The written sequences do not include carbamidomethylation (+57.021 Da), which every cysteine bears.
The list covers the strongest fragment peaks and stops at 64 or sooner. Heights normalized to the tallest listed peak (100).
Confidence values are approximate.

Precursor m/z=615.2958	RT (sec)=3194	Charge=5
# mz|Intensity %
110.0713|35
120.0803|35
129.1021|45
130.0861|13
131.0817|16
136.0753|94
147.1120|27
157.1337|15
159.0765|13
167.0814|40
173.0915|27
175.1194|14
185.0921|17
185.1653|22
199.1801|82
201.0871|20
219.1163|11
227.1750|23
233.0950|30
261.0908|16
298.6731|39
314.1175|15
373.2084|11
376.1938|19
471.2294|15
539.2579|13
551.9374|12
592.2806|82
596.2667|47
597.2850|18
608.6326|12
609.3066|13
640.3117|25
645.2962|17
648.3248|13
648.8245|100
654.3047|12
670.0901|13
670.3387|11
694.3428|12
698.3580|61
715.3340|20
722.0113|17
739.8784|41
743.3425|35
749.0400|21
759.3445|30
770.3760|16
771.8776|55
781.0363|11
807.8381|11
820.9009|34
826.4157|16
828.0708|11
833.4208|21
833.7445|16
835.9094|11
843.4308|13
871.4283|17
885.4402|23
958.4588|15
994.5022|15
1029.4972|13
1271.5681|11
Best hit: EMASGVNTRIDDLQM[Oxidation]VLNQTEDHRQR (0.90)
Modified residues: oxidation on M15; Share of listed intensity explained: 38%; Backbone bonds with an ion: 12 of 25; Residues the ladder does not order: E1-M2, A3-S4, G5-V6, N7-D12, N18-Q19, T20-D22, H23-Q25
Labelled peaks: y10^2+ 648.82, y9^2+ 592.28, y11^2+ 698.36, y12^2+ 771.88, y12-64^2+ 739.88, y4^2+ 298.67, imm. H 110.07, a2 233.10, y10-17^2+ 640.31, y22^3+ 885.44, y20^3+ 833.42, b12^2+ 645.30, b2 261.09, b3-18 314.12, y7^2+ 471.23, y1 175.12, y5-17 694.34, y13^2+ 835.91, b12-18 1271.57

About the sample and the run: The study covers Homo sapiens and Mus musculus. The sample: strain: C57BL/6; material: cerebellum; genotype: Sacs knockout; extract: whole tissue lysate (8 M urea); method: Orbitrap Exploris 480. The proteins were cleaved with trypsin. Ions fragmented via HCD.